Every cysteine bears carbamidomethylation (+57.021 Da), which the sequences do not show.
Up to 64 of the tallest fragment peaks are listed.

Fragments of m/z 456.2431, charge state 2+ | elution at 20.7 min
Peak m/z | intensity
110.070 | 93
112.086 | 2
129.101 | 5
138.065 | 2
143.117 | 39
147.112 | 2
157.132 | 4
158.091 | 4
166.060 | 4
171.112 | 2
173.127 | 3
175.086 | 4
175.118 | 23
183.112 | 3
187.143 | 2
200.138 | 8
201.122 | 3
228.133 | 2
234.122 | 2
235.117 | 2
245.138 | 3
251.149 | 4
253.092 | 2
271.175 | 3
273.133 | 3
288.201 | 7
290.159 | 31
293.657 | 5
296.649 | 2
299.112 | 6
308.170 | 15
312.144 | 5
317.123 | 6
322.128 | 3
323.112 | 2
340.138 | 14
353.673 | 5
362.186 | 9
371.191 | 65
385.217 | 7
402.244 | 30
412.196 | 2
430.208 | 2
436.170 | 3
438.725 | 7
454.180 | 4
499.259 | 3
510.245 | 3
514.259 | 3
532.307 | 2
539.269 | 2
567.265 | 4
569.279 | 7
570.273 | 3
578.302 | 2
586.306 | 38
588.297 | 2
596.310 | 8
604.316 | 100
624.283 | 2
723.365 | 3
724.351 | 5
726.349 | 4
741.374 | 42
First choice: GIHW[+15.9949]NIR
Certainty: 0.90
Precursor error: -6.2 ppm
Matched intensity: 81%
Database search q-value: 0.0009
Protein match: Ferritin, Dps family protein (Fjoh_4766, A5FAK1)
Position in protein: 36-42
Organism: Flavobacterium johnsoniae
Neutral mass: 910.472 Da
Stretches of unproven order: G1-I2
Peak assignments: y1 = 175.118, y2 = 288.201, y3 = 402.244, y4 = 604.316, y5 = 741.374, y5^2 = 371.191, b2 = 171.112, b3 = 308.170, b4 = 510.245, b5 = 624.283, y1-NH3 = 158.091, y2-NH3 = 271.175, y3-NH3 = 385.217, y4-H2O = 586.306, y5-NH3 = 724.351, b3-H2O = 290.159, a2 = 143.117, int(NI-CO) = 200.138, int(NI) = 228.133, int(IH) = 251.149, int(HW[+15.9949]-CO) = 312.144, int(W[+15.9949]N) = 317.123, int(HW[+15.9949]) = 340.138, int(W[+15.9949]NI) = 430.208, int(HW[+15.9949]N) = 454.180, int(IHW[+15.9949]N) = 567.265, immonium H = 110.070, immonium R-NH3 = 112.086

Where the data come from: The analysed material came from Flavobacterium johnsoniae UW101. Sample conditions: strain: UW101; material: soluble fraction; extract: SDS-PAGE gel bands, trypsin digest. The protease used was trypsin. The mass spectrometer used for acquisition was Orbitrap Fusion Lumos.